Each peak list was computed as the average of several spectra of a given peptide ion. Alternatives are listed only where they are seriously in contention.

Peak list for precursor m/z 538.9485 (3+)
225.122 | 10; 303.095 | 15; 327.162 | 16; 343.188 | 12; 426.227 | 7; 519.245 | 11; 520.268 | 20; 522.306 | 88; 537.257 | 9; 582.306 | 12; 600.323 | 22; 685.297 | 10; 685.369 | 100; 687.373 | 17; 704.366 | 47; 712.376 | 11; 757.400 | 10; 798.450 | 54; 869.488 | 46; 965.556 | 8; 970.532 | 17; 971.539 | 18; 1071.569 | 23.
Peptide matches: {"[+42.0106]-MELGATTALYPLHR": 0.99}
Modified residues: acetylation on the N-terminus | Molecular formula: C72H115N19O21S | Matched intensity: 70% | Residues whose order the peaks leave open: M1-E2, G4-A5, P11-R14
Interpreted peaks:
303.10,b2
343.19,y5^2+
522.31,y4
600.32,y11^2+
685.37,y5
712.38,y13-H2O^2+
798.45,y6
869.49,y7
970.53,y8
971.54,y8 isotope
1071.57,y9

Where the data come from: Origin (species): Zea mays. Ions fragmented via CID.